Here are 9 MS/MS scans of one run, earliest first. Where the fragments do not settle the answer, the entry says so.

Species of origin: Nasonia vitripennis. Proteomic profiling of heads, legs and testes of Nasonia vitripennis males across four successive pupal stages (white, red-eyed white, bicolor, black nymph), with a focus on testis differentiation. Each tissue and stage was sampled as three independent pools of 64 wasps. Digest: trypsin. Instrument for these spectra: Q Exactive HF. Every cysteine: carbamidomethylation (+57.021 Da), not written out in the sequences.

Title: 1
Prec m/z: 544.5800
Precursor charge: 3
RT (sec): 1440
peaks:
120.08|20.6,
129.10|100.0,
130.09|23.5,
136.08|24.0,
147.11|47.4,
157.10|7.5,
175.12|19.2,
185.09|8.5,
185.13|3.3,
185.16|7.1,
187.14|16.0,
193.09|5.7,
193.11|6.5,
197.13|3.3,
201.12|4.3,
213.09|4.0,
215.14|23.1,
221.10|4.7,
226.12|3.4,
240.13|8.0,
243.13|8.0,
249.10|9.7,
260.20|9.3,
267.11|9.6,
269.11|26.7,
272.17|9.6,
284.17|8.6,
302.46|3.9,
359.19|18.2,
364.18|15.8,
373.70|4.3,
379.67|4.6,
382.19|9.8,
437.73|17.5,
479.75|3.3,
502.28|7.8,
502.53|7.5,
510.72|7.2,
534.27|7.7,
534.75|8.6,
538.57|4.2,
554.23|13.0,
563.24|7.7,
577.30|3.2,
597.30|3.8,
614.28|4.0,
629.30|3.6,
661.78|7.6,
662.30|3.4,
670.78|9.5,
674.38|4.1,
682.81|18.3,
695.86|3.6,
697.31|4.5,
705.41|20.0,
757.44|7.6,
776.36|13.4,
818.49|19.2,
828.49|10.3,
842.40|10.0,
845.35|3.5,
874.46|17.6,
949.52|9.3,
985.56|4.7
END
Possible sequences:
* EHHRTDFDSFPDK isolated at M+1 - moderate
Observed mass: 1630.718 Da (M+1 peak)
Ion assignments: y_1 at 147.11; y_3 at 359.19; y_10²⁺ at 614.28; y_11²⁺ at 682.81; b_2 at 267.11; b_9²⁺ at 563.24; y_1-H2O at 129.10; y_1-NH3 at 130.09; b_2-H2O at 249.10; b_6-H2O²⁺ at 379.67; b_8-H2O²⁺ at 510.72; b_9-H2O²⁺ at 554.23; precursor-NH3³⁺ at 538.57; F immonium at 120.08

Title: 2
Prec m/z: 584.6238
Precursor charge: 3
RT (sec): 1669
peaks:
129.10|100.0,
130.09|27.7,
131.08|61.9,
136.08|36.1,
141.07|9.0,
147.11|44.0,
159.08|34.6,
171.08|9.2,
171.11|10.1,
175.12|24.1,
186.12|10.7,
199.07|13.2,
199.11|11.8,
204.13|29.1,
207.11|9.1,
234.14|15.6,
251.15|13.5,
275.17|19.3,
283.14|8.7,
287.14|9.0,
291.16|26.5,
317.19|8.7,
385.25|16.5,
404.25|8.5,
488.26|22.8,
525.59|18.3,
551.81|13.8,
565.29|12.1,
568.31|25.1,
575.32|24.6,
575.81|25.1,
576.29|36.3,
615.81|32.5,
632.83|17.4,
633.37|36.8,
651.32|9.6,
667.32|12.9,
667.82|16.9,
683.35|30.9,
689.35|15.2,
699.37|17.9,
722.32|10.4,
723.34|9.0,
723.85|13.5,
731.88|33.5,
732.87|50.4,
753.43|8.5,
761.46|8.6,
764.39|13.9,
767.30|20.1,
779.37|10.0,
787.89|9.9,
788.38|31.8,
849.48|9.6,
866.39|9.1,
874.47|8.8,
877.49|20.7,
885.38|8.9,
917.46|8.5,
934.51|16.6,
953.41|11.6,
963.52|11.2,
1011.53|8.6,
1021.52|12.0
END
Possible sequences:
* SAQSFTNDFHKNVAGK isolated at M+1 - very strong
Calculated monoisotopic mass: 1749.8434 Da
Observed mass: 1750.850 Da (M+1 peak)
Ion assignments: y_1 at 147.11; y_2 at 204.13; y_3 at 275.17; y_7 at 753.43; y_10²⁺ at 565.29; y_11²⁺ at 615.81; y_12²⁺ at 689.35; y_13²⁺ at 732.87; b_2 at 159.08; b_3 at 287.14; y_1-H2O at 129.10; y_1-NH3 at 130.09; y_2-H2O at 186.12; y_13-H2O²⁺ at 723.85; y_14-H2O²⁺ at 787.89; y_14-NH3²⁺ at 788.38; b_2-H2O at 141.07; a_2 at 131.08

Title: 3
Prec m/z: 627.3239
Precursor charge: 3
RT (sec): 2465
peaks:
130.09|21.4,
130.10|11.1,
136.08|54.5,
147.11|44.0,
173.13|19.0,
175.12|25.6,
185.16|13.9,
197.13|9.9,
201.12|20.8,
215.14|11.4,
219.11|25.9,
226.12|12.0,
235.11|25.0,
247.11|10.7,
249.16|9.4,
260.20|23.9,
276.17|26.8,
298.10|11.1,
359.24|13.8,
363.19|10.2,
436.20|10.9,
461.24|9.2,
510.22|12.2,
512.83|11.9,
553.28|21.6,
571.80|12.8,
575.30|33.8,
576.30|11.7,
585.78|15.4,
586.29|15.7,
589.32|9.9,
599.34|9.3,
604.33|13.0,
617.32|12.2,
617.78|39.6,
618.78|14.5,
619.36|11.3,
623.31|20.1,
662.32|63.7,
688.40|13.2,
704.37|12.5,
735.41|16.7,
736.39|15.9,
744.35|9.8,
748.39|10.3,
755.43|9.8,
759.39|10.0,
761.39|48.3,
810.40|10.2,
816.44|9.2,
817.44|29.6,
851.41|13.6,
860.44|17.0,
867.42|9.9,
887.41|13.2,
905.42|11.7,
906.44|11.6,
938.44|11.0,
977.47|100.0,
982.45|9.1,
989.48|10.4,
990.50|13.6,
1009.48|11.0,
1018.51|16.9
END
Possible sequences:
* DSALKSESSLVVSNANTR isolated at M+2 - strong
Calculated monoisotopic mass: 1876.9490 Da
Observed mass: 1878.950 Da (M+2 peak)
Ion assignments: y_1 at 175.12; y_2 at 276.17; y_4 at 461.24; y_5 at 575.30; y_6 at 662.32; y_7 at 761.39; y_8 at 860.44; b_9 at 905.42; b_10 at 1018.51; y_7-NH3 at 744.35; b_9-H2O at 887.41; a_10 at 990.50

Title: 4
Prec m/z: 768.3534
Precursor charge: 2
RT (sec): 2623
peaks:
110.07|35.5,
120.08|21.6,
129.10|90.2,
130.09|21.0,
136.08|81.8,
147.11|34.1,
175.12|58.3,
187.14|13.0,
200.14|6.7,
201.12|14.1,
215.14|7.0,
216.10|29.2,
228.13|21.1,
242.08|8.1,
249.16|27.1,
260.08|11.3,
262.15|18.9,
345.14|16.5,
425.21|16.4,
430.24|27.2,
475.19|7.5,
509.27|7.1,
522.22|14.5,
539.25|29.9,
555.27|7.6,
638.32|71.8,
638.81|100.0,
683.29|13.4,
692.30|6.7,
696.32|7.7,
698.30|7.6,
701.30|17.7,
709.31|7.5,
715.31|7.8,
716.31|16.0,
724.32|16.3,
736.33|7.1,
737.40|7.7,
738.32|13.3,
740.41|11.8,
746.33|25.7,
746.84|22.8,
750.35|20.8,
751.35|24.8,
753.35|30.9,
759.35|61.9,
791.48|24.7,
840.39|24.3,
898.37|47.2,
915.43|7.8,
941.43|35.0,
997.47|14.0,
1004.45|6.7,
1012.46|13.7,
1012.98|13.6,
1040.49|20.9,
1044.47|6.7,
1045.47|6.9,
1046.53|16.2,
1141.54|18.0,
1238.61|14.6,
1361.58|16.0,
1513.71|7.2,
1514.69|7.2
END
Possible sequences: none found
Observed mass: 1534.692 Da

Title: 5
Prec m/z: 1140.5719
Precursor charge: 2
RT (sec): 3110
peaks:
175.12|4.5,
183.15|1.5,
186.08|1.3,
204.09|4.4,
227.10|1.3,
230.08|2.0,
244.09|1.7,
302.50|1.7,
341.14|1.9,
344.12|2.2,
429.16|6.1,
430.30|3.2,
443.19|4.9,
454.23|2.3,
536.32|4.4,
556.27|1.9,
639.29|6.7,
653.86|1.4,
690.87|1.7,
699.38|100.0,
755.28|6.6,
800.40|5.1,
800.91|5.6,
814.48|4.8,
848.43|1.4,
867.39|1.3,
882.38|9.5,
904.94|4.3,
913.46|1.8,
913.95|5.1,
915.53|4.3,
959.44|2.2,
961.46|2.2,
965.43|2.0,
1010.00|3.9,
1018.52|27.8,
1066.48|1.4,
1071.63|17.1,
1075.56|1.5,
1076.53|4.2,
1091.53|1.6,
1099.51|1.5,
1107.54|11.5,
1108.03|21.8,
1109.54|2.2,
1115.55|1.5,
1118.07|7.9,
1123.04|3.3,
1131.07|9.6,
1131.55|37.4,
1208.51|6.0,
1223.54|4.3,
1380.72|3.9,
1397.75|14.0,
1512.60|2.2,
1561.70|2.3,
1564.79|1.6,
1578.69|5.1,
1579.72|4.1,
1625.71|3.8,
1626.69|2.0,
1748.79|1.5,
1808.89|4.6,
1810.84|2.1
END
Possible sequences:
* NEPIPESDPNDRTPTAGLLSR isolated at M+1 - strong
Calculated monoisotopic mass: 2278.1190 Da
Observed mass: 2279.129 Da (M+1 peak)
Ion assignments: y_1 at 175.12; y_8 at 814.48; y_9 at 915.53; y_10 at 1071.63; y_10²⁺ at 536.32; y_13 at 1397.75; y_13²⁺ at 699.38; y_15²⁺ at 800.40; y_17²⁺ at 913.46; y_19²⁺ at 1018.52; b_2 at 244.09; b_3 at 341.14; b_4 at 454.23; b_8 at 882.38; b_11 at 1208.51; y_13-NH3 at 1380.72; y_13-NH3²⁺ at 690.87; y_17-NH3 at 1808.89; y_17-NH3²⁺ at 904.94; y_19-NH3²⁺ at 1010.00; precursor-H2O²⁺ at 1131.07; precursor-NH3²⁺ at 1131.55; EP internal at 227.10; ND internal at 230.08; PESD internal at 429.16; PIPESD internal at 639.29; y_15²⁺+i at 800.91; y_17²⁺+i at 913.95

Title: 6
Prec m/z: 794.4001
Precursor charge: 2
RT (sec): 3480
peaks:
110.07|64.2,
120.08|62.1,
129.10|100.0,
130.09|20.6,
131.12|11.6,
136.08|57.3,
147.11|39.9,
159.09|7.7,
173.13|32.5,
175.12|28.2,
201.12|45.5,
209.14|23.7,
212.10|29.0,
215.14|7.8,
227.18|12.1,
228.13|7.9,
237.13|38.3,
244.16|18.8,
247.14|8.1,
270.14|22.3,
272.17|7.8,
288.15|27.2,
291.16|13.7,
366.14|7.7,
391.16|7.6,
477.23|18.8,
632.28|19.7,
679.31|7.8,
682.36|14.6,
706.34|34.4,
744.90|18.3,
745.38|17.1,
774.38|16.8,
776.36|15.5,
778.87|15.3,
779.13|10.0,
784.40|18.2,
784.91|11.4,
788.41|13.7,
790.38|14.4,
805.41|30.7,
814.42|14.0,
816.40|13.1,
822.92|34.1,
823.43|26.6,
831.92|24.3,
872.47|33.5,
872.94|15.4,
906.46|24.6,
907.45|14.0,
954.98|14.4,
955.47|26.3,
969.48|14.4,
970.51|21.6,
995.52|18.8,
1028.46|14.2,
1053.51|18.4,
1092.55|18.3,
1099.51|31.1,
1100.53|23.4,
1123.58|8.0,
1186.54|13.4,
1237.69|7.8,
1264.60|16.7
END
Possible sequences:
* SISLSPADNGPASGWK isolated at M+1 - strong
Calculated monoisotopic mass: 1585.7736 Da
Observed mass: 1586.786 Da (M+1 peak)
Ion assignments: y_1 at 147.11; y_8 at 816.40; y_11 at 1099.51; y_12 at 1186.54; b_2 at 201.12; b_3 at 288.15; y_1-H2O at 129.10; y_1-NH3 at 130.09; b_3-H2O at 270.14; a_2 at 173.13; W immonium at 159.09

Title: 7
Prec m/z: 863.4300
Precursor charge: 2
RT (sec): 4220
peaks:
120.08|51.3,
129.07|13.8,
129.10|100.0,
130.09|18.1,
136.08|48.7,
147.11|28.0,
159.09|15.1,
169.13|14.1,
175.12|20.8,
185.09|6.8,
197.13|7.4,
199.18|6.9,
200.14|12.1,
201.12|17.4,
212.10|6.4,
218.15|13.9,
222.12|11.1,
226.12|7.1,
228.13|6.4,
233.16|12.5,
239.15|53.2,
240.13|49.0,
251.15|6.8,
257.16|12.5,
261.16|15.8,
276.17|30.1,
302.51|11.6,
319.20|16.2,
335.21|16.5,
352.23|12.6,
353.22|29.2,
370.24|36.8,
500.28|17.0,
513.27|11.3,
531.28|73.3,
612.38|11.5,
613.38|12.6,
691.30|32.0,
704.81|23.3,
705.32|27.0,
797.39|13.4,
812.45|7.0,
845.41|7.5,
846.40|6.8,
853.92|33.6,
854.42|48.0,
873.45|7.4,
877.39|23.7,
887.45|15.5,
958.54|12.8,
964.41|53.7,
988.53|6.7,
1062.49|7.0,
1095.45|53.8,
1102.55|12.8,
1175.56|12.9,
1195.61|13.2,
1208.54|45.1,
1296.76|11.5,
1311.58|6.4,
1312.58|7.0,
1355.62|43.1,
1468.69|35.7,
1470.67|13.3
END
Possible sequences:
* QKLFLMSWCPDTAK isolated at M+1 - very strong
Calculated monoisotopic mass: 1723.8426 Da
Observed mass: 1724.845 Da (M+1 peak)
Ion assignments: y_1 at 147.11; y_2 at 218.15; y_3 at 319.20; y_5 at 531.28; y_6 at 691.30; y_7 at 877.39; y_8 at 964.41; y_9 at 1095.45; y_10 at 1208.54; y_11 at 1355.62; y_12 at 1468.69; b_2 at 257.16; b_3 at 370.24; y_1-H2O at 129.10; y_1-NH3 at 130.09; y_2-H2O at 200.14; y_2-NH3 at 201.12; y_5-H2O at 513.27; b_2-H2O at 239.15; b_2-NH3 at 240.13; b_3-H2O at 352.23; b_3-NH3 at 353.22; b_4-NH3 at 500.28; b_5-H2O at 612.38; b_5-NH3 at 613.38; precursor-H2O²⁺ at 853.92; precursor-NH3²⁺ at 854.42; LF-CO internal at 233.16; LF internal at 261.16; F immonium at 120.08; W immonium at 159.09

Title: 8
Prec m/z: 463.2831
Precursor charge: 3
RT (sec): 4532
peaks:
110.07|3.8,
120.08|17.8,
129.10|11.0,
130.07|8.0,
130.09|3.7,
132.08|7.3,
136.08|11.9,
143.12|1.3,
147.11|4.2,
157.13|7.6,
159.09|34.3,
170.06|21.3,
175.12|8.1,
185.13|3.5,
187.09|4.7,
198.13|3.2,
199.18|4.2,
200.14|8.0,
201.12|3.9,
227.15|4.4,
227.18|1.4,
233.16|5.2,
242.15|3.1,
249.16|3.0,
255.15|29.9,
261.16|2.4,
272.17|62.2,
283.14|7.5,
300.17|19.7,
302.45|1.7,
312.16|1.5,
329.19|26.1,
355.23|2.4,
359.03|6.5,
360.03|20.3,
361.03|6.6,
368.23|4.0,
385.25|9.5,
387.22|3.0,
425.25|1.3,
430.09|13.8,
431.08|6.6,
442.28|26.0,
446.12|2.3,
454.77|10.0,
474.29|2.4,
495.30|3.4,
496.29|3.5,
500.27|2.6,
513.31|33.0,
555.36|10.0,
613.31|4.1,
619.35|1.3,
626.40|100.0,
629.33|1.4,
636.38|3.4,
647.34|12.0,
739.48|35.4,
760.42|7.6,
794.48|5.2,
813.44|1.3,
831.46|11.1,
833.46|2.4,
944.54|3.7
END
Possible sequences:
* KLEEFIAILGPR isolated at M+2 - strong
Calculated monoisotopic mass: 1384.8078 Da
Observed mass: 1386.827 Da (M+2 peak)
Ion assignments: y_1 at 175.12; y_2 at 272.17; y_3 at 329.19; y_4 at 442.28; y_5 at 555.36; y_6 at 626.40; y_7 at 739.48; b_4 at 500.27; b_5 at 647.34; b_6 at 760.42; b_7 at 831.46; b_8 at 944.54; y_2-NH3 at 255.15; y_3-NH3 at 312.16; y_4-NH3 at 425.25; b_5-H2O at 629.33; b_7-H2O at 813.44; a_5 at 619.35; IA-CO internal at 157.13; IA internal at 185.13; IL-CO internal at 199.18; IL internal at 227.18; FI-CO internal at 233.16; FI internal at 261.16; AILG internal at 355.23; F immonium at 120.08

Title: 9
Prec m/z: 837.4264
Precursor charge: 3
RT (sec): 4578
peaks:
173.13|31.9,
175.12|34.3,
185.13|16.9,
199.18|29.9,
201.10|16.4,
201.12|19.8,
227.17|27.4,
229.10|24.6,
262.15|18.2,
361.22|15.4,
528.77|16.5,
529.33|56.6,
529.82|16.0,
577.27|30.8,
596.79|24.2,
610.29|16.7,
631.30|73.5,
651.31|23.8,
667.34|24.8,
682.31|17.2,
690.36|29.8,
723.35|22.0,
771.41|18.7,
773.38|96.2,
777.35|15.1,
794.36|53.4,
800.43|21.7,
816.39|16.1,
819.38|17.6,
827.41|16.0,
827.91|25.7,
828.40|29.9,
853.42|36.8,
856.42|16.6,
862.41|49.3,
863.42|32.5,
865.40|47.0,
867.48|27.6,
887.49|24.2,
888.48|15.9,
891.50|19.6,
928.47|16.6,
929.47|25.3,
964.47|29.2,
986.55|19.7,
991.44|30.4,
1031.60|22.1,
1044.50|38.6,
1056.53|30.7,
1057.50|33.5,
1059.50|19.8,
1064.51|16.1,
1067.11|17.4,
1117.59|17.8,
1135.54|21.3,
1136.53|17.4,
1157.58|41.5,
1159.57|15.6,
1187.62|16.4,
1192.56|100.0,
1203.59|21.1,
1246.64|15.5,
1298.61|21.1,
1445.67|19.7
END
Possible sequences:
* SINEKEINQFIPMVAYPNSGEK isolated at M+2 - strong
Calculated monoisotopic mass: 2507.2366 Da
Observed mass: 2509.257 Da (M+2 peak)
Ion assignments: y_6 at 631.30; y_7 at 794.36; y_8 at 865.40; y_9 at 964.47; y_11 at 1192.56; y_11²⁺ at 596.79; b_2 at 201.12; b_8 at 928.47; b_9 at 1056.53; b_9²⁺ at 528.77; b_10 at 1203.59; y_7-NH3 at 777.35; a_2 at 173.13; b_8+i at 929.47